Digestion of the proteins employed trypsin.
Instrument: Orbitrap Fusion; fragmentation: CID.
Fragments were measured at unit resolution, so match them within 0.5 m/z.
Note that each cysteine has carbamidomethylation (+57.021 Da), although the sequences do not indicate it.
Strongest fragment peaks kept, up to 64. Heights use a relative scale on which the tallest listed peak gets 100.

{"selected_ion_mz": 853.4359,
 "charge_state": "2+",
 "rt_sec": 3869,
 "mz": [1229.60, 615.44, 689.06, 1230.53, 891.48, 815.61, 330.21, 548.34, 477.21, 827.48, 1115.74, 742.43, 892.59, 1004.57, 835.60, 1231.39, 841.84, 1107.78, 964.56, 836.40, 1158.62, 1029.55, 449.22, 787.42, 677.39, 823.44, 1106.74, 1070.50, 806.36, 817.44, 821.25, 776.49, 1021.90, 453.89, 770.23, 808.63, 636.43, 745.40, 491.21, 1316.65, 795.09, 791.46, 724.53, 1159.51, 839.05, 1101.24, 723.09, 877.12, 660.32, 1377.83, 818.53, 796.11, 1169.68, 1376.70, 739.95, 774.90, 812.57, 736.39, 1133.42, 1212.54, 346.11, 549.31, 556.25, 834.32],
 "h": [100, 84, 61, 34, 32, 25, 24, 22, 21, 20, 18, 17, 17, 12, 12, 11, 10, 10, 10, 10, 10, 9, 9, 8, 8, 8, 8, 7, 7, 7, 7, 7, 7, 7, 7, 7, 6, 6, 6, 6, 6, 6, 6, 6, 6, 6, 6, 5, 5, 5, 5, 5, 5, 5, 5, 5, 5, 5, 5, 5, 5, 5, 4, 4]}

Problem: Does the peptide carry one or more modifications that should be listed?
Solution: No modifications to list.

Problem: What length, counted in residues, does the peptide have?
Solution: 15 residues.

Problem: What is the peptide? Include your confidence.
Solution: SELFPQIDVEGTQSR
Reliability: secure, 99%

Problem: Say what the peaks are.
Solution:
y4: 491.21
y5 +G: 548.34
y6 +E: 677.39
y7 +V: 776.49
y8 +D: 891.48
y9 +I: 1004.57
y11 +PQ: 1229.60
y11^2+: 615.44
y12 +F: 1376.70
y12^2+: 689.06
y13^2+ +L: 745.40
b3 +SEL: 330.21
b4 +F: 477.21
b7 +PQI: 815.61
b9 +DV: 1029.55
b10 +E: 1158.62
b12 +GT: 1316.65
y6-NH3: 660.32
y11-NH3: 1212.54
b5-H2O: 556.25
a4: 449.22
y5 13C: 549.31
y8 13C: 892.59
b10 13C: 1159.51
y11 13C: 1230.53
y12 13C: 1377.83

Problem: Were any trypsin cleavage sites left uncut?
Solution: No, none.